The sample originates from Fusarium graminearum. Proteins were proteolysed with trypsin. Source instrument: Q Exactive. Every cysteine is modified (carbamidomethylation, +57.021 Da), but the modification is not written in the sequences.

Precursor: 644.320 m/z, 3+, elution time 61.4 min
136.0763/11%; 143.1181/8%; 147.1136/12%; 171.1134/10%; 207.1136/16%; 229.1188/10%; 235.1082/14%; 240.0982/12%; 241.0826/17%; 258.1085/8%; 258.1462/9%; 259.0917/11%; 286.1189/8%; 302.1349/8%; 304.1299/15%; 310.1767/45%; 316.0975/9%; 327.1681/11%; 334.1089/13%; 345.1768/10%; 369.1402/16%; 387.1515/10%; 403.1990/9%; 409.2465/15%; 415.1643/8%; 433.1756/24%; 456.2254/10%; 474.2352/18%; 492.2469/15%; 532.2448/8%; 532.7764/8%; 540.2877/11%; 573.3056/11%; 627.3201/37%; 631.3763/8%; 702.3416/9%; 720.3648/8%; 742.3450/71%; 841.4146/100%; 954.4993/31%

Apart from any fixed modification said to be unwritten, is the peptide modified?
None to report.

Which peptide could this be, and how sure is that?
- FSSVAVEEQIVDSMVYK (secure)

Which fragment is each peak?
- 147.1136: y1 +K
- 310.1767: y2 +Y
- 409.2465: y3 +V
- 540.2877: y4 +M
- 627.3201: y5 +S
- 742.3450: y6 +D
- 841.4146: y7 +V
- 954.4993: y8 +I
- 235.1082: b2 +FS
- 492.2469: b5 +SVA
- 720.3648: b7 +VE
- 532.7764: y9-H2O(2+)
- 304.1299: b3-H2O
- 403.1990: b4-H2O
- 474.2352: b5-H2O
- 573.3056: b6-H2O
- 702.3416: b7-H2O
- 207.1136: a2
- 143.1181: VA-CO internal
- 171.1134: VA internal
- 229.1188: VE internal
- 240.0982: EQ-H2O internal
- 241.0826: EE-H2O internal
- 258.1085: EQ internal
- 258.1462: SVA internal
- 259.0917: EE internal
- 302.1349: VDS internal
- 316.0975: DSM-H2O internal
- 334.1089: DSM internal
- 345.1768: SSVA internal
- 369.1402: EEQ-H2O internal
- 387.1515: EEQ internal
- 433.1756: VDSM internal
- 136.0763: Imm-Y

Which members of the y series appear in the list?
y1, y2, y3, y4, y5, y6, y7 and y8.

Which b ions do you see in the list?
b2, b5 and b7.

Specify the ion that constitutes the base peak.
mz=841.4146; ion=y7; description=the last 7 residues (VDSMVYK), charge 1+